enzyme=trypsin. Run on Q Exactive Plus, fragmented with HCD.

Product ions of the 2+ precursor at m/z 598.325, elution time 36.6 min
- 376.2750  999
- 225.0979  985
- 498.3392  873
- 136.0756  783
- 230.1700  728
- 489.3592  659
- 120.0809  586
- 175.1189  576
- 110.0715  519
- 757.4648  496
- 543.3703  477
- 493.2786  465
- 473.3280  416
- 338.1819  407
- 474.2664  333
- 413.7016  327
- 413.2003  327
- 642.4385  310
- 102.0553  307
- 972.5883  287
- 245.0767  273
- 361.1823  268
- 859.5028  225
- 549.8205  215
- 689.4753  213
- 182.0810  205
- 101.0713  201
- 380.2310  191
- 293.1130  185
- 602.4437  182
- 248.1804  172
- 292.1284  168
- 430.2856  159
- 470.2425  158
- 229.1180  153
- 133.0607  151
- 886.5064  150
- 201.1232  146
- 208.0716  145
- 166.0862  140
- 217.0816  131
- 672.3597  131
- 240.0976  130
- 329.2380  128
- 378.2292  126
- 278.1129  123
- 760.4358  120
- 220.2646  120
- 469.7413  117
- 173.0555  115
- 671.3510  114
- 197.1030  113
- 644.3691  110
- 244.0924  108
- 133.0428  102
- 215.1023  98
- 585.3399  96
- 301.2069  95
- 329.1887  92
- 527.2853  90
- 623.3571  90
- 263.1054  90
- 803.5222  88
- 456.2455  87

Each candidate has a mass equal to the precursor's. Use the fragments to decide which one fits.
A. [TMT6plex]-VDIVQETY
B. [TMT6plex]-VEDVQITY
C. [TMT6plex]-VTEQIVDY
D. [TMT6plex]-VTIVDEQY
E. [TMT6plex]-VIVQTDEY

D: [TMT6plex]-VTIVDEQY.

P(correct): 0.99
Matched peaks: Y immonium at 136.0756; whole tag at 230.1700; b5 at 757.4648; b3 at 543.3703; b4 at 642.4385; E immonium at 102.0553; y1 at 182.0810; Q immonium at 101.0713; y2-NH3 at 293.1130; y2-H2O at 292.1284; b2 at 430.2856; b6 at 886.5064; b1 at 329.2380